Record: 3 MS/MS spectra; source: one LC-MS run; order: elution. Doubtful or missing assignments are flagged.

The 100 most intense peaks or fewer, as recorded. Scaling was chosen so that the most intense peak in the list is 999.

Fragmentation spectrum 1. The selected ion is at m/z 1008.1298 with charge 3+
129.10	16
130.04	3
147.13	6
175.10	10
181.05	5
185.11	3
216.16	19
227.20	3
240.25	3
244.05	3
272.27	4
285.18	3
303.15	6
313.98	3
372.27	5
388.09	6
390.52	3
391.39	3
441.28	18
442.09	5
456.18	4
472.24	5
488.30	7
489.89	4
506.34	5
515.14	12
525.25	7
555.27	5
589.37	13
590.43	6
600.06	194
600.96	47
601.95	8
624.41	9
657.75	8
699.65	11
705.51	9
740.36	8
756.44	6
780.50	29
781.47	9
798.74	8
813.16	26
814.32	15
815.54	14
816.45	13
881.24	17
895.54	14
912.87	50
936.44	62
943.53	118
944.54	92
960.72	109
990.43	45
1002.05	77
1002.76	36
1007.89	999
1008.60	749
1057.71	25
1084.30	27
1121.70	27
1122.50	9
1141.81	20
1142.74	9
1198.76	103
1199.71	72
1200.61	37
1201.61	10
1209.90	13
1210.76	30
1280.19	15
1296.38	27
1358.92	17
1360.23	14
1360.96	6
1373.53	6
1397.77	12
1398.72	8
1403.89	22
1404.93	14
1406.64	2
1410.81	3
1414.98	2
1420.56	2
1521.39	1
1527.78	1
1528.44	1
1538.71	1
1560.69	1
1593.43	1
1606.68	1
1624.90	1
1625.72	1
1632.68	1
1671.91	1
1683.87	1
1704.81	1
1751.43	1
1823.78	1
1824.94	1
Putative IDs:
1. SQSQGDHDSAVERGGLPSCSDGAPGPGPSLR picked at isotope +1 | high
Marked peaks: y1 = 175.10; b2 = 216.16; b3 = 303.15; y4 = 472.24; b5 = 488.30; b7 = 740.36; y8 = 780.50; y8 isotope = 781.47; y29 3+ = 936.44; prec-H2O 3+ = 1002.05; b21 2+ = 1057.71; y23 2+ = 1084.30; b23 2+ = 1121.70; y24 2+ = 1141.81; b25 2+ = 1198.76; y27 2+ = 1296.38; y28 2+ = 1360.23; y29 2+ = 1403.89

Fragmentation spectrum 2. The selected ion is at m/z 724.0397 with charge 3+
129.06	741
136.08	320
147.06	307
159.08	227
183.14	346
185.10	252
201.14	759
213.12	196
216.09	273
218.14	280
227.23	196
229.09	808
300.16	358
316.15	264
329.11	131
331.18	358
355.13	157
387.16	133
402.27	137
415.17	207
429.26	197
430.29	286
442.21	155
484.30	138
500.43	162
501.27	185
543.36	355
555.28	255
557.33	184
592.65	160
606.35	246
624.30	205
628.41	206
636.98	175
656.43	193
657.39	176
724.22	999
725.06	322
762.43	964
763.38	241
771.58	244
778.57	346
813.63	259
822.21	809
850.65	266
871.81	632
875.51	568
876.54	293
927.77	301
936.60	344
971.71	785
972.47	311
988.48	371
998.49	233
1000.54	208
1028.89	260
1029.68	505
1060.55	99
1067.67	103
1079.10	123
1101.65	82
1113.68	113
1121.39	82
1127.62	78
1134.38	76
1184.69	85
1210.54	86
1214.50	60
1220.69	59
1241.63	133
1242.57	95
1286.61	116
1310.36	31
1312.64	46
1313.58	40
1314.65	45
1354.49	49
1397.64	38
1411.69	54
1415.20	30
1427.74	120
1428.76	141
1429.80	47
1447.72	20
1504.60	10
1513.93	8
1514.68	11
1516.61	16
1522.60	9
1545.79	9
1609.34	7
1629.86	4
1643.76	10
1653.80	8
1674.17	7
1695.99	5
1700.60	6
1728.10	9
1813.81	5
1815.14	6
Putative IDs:
1. LDAEVSKWD(-h2o)DSGNDIIVLAK | low
2. LDAEVSKWDD(-h2o)SGNDIIVLAK | very low
3. LDAEVS(-h2o)KWDDSGNDIIVLAK | very low
Marked peaks for the leading candidate: y1-H2O = 129.06; y1 = 147.06; immonium W = 159.08; a2 = 201.14; y4 2+ = 216.09; y2 = 218.14; b2 = 229.09; b3 = 300.16; y3 = 331.18; b4 = 429.26; y4 = 430.29; y5 = 543.36; y17 3+ = 624.30; y6 = 656.43; y7 = 771.58; y14 2+ = 778.57; y15 2+ = 822.21; y16 2+ = 871.81; y18 2+ = 971.71; a9 = 998.49; y19 2+ = 1028.89; y11-NH3 = 1127.62; b11-H2O = 1210.54; y12 = 1241.63; y12 isotope = 1242.57; y13 = 1427.74; b14 = 1514.68

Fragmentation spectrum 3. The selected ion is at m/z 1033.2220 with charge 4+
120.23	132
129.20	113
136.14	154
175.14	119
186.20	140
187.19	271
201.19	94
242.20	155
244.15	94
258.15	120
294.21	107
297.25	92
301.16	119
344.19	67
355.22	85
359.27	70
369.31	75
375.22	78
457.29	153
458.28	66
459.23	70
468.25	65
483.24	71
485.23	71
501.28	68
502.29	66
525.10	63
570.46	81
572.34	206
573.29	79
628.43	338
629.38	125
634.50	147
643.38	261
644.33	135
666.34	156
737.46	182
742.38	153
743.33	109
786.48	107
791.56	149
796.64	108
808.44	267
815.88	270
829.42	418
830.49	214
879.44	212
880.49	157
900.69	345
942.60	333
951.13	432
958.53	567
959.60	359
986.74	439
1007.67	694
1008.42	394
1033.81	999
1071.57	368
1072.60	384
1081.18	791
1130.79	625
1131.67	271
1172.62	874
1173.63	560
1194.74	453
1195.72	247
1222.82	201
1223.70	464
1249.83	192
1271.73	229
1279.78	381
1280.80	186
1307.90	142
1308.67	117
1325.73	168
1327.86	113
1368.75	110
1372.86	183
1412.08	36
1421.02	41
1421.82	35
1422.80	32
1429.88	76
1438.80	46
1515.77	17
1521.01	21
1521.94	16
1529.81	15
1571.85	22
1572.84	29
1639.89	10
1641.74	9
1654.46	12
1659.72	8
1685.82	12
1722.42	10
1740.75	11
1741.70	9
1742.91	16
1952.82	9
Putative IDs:
1. DQGSRHDSEQDNSDNNTIFVQGLGENVTIESVADYFK picked at isotope +1 | very low
2. DQGSRHDSEQDNSDNN(deam)TIFVQGLGENVTIESVADYFK | very low
3. DQGSRHDSEQDN(deam)SDNNTIFVQGLGENVTIESVADYFK | very low
4. DQGSRHDSEQDNSDN(deam)NTIFVQGLGENVTIESVADYFK | very low
Marked peaks for the leading candidate: immonium F = 120.23; y1-H2O = 129.20; immonium Y = 136.14; b2 = 244.15; y2 = 294.21; b3 = 301.16; y3 = 457.29; y4 = 572.34; y4 isotope = 573.29; b11 2+ = 628.43; y5 = 643.38; y5 isotope = 644.33; y6 = 742.38; b14 2+ or y14 2+ = 786.48; b22 3+ = 815.88; y7 = 829.42; y7 isotope = 830.49; b16 2+ = 900.69; b17 2+ = 951.13; y8 = 958.53; y8 isotope = 959.60; b27 3+ = 986.74; b18 2+ = 1007.67; y9 = 1071.57; b19 2+ = 1081.18; b20 2+ = 1130.79; y10 = 1172.62; y10 isotope = 1173.63; b21 2+ = 1194.74; y22 2+ = 1222.82; y11 = 1271.73; y23 2+ or b23 2+ = 1279.78; y12-NH3 = 1368.75; b25 2+ = 1372.86; b26 2+ = 1429.88; y14 = 1571.85

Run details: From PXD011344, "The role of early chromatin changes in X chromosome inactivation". Species of origin: Mus musculus. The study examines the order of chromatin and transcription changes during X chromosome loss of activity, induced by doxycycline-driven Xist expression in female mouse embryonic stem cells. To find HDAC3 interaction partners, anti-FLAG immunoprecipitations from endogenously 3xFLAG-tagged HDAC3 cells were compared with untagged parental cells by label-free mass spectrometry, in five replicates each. Sample conditions: strain: TX1072 female embryonic stem cell line or derived clone; material: embryonic stem cell nuclear extract; extract: anti-FLAG immunoprecipitation, on-bead digest. Protein digestion was performed with trypsin. Instrument: Orbitrap Fusion (fragmentation by HCD). Expect fragment mass errors of up to 0.5 m/z.